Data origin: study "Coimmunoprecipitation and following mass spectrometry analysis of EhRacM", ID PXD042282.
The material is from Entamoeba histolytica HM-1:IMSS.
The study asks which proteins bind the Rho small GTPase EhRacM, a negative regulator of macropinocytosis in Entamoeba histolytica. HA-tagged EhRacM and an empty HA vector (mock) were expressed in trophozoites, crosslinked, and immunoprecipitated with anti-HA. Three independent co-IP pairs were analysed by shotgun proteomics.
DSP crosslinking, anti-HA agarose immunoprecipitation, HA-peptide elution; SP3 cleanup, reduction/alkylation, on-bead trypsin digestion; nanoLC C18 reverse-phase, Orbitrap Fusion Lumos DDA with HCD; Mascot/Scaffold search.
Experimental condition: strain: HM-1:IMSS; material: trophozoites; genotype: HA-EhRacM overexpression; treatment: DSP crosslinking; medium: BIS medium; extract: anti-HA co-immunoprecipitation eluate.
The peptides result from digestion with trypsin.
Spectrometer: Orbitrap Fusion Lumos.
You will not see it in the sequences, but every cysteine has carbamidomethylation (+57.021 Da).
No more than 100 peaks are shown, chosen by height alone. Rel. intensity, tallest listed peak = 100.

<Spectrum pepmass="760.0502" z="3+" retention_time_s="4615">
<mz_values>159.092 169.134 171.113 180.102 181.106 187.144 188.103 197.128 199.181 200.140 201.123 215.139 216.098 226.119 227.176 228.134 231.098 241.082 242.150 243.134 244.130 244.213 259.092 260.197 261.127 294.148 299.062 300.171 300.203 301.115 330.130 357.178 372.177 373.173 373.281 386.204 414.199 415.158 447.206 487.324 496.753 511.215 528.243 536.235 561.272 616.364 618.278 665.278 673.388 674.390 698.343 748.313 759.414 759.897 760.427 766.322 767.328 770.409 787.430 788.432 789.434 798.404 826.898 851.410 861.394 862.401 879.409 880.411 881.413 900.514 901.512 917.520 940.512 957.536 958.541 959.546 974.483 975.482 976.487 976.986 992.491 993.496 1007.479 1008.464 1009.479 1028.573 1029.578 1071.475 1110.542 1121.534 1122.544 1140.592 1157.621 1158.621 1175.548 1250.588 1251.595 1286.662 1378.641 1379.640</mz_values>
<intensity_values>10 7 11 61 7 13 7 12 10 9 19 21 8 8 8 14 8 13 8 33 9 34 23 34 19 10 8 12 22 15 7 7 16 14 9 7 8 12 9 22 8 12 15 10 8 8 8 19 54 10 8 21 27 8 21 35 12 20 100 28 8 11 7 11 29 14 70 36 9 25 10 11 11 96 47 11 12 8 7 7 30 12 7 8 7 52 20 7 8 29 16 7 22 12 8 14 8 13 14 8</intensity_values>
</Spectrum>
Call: DKEYETILEEAGLNGENIIK
Match probability: 99%
Monoisotopic mass: 2277.1376 Da | Backbone bonds with an ion: 17 of 19 | Source protein: Uncharacterized protein (EHI_155250, C4LW78) | Neutral mass: 2277.129 Da | Residues the ladder does not order: D1-K2, I19-K20
Assignments:
- 171.113: internal GL
- 187.144: y3++
- 197.128: internal TI-H2O
- 199.181: internal IL-CO
- 200.140: internal LN-CO
- 215.139: internal TI
- 226.119: b2-H2O
- 227.176: internal IL
- 228.134: internal LN
- 231.098: internal ET
- 241.082: internal EE-H2O
- 242.150: internal AGL
- 243.134: internal LE
- 244.130: b2
- 259.092: internal EE
- 260.197: y2
- 300.171: y5-NH3++
- 301.115: internal NGE
- 330.130: internal EEA
- 357.178: internal ENI
- 372.177: internal LEE
- 373.173: b3
- 373.281: y3
- 414.199: internal LNGE
- 415.158: internal NGEN
- 487.324: y4
- 496.753: b8++
- 536.235: b4
- 561.272: b9++
- 616.364: y5
- 665.278: b5
- 673.388: y6
- 674.390: y6 iso1
- 748.313: b6-H2O
- 766.322: b6
- 767.328: b6 iso1
- 770.409: y7-NH3
- 787.430: y7
- 788.432: y7 iso1
- 789.434: y7 iso2
- 851.410: a7
- 861.394: b7-H2O
- 862.401: b7-H2O iso1
- 879.409: b7
- 880.411: b7 iso1
- 881.413: b7 iso2
- 900.514: y8
- 901.512: y8 iso1
- 940.512: y9-NH3
- 957.536: y9
- 958.541: y9 iso1
- 959.546: y9 iso2
- 974.483: b8-H2O
- 975.482: b8-H2O iso1
- 976.487: b8-H2O iso2
- 992.491: b8
- 993.496: b8 iso1
- 1028.573: y10
- 1029.578: y10 iso1
- 1121.534: b9
- 1122.544: b9 iso1
- 1140.592: y11-NH3
- 1157.621: y11
- 1158.621: y11 iso1
- 1250.588: b10
- 1251.595: b10 iso1
- 1286.662: y12
- 1378.641: b12
- 1379.640: b12 iso1